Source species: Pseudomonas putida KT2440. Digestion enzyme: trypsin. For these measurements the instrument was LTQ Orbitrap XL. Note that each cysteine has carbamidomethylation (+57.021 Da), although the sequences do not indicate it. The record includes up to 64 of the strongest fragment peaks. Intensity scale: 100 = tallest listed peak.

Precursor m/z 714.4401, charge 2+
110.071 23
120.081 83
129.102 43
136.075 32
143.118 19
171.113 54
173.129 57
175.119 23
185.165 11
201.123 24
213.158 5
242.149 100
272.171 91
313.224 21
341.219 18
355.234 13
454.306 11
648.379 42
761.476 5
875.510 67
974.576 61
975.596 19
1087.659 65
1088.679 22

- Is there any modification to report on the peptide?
  No, there is none to report.

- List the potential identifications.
  1. VAAVLVNIFGGIVR - 99%

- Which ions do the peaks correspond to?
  {"175.12": "y1", "648.38": "y6", "761.48": "y7", "875.51": "y8", "974.58": "y9", "1087.66": "y10", "171.11": "b2", "242.15": "b3", "341.22": "b4", "454.31": "b5", "143.12": "a2", "313.22": "a4", "185.17": "int(VL-CO)", "213.16": "int(VL)", "355.23": "int(AAVL)", "120.08": "F immonium"}

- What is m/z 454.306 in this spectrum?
  m/z 454.306 is identified as b5, representing the first 5 residues (VAAVL), charge 1+.

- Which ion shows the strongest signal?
  You are looking at b3 at m/z 242.149, which corresponds to the first 3 residues (VAA), charge 1+.